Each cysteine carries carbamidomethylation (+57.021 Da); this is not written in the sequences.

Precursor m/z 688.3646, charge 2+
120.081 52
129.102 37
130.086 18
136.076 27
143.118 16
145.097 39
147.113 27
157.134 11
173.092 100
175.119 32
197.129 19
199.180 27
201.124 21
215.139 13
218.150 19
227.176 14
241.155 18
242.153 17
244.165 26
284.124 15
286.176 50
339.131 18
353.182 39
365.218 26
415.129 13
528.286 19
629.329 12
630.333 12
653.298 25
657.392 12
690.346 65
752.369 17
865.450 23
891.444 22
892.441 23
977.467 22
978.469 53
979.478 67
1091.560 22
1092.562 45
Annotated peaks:
m/z 120.081: imm. F
m/z 129.102: y1-H2O+
m/z 130.086: y1-NH3+
m/z 136.076: imm. Y
m/z 145.097: a2+
m/z 147.113: y1+
m/z 173.092: b2+
m/z 201.124: y2-NH3+
m/z 218.150: y2+
m/z 286.176: b3+
m/z 365.218: y3+
m/z 528.286: y4+
m/z 629.329: y5+
m/z 977.467: y9+
Peptide call: TAILSGGFTYFAK [0.99]
PTMs: none
Error: -2.7 ppm
Bond coverage: 8 of 12
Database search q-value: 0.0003
Order not fixed by the main ion series: T1-A2, S5-F8

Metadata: Enzymatic digestion was performed using trypsin. Measured on Q Exactive Plus (HCD).